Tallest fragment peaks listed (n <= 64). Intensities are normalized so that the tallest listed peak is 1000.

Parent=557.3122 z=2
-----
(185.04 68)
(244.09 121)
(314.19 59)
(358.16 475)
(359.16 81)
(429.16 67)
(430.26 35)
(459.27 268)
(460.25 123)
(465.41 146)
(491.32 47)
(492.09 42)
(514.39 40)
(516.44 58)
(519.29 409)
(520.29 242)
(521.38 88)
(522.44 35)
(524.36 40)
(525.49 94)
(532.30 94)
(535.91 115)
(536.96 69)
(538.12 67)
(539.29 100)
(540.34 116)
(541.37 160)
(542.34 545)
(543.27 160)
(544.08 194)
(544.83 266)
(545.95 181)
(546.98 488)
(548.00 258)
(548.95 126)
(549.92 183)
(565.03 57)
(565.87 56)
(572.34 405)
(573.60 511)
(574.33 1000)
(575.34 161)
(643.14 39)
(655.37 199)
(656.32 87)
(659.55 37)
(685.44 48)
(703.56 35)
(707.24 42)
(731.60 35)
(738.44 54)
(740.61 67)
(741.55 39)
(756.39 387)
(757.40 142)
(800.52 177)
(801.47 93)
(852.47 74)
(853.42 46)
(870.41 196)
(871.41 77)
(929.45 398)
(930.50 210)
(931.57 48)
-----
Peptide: AIEDILTNPK (50%) / AIEDIITNPK (50%)
Precursor neutral mass: 1112.610 Da
Ion assignments for the first candidate:
542.34 → b5
358.16 → y3
572.34 → y5
929.45 → y8
756.39 → b7
459.27 → y4
930.50 → y8+i
655.37 → b6
870.41 → b8
800.52 → y7
543.27 → b5+i
465.41 → y8²⁺
757.40 → b7+i
244.09 → y2
801.47 → y7+i
656.32 → b6+i
359.16 → y3+i
871.41 → b8+i
852.47 → b8-H2O
185.04 → b2
429.16 → b4
314.19 → b3
738.44 → b7-H2O
685.44 → y6
524.36 → b5-H2O

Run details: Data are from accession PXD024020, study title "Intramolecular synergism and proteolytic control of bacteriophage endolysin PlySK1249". Species in the dataset: Streptococcus agalactiae FSL S3-026 and Streptococcus dysgalactiae subsp. equisimilis SK1249. The study examines how the multidomain architecture of the Streptococcus dysgalactiae phage endolysin PlySK1249 (amidase, LysM binding and CHAP endopeptidase domains) contributes to lysis and how host cell wall proteases cleave it. LC-MS/MS was used for three purposes: peptidoglycan digests from the full enzyme and truncated constructs, gel bands of proteolysed endolysin, and size-exclusion fractions of a cell wall protein extract, to identify the proteases. Peptides were generated by digestion with trypsin. The fragment scans are low resolution (about ±0.5 m/z).